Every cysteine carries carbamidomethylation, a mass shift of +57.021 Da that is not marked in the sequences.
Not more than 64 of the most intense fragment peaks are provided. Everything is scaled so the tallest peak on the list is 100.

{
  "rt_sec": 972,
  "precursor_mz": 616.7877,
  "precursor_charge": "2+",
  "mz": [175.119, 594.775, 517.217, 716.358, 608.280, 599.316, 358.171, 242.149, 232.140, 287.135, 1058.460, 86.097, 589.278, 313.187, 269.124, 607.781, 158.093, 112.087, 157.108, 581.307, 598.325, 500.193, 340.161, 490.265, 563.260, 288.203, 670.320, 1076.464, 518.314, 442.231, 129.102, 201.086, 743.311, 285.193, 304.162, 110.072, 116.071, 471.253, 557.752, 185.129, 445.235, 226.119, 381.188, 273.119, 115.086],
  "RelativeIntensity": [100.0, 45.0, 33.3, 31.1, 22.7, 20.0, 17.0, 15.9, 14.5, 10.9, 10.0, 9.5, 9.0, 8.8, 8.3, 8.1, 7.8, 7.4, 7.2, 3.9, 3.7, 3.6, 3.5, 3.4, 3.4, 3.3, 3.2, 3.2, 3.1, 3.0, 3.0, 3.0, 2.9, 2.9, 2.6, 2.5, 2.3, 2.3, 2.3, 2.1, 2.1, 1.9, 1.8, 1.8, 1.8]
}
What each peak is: 175.119 y1, 490.265 y4, 716.358 y6, 1076.464 y10, 517.217 b5, 743.311 b7, 1058.460 b10, 157.108 y1-H2O, 158.093 y1-NH3, 273.119 y2-NH3, 500.193 b5-NH3, 607.781 precursor-H2O(2+), 608.280 precursor-NH3(2+), 112.087 immonium R-NH3
Candidates: {"RGGMDPEVTDR": "90%"}
PTMs: none
Error: -0.6 ppm
Intensity explained: 53%
Cleavages seen: 4 of 10
Protein's organism: Frankia alni
Neutral mass: 1231.561 Da
Residues the ladder does not order: G2-D5, P6-E7, V8-D10

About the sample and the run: The sample was prepared from Frankia alni ACN14a. Digestion protease: trypsin. Which instrument? Q Exactive.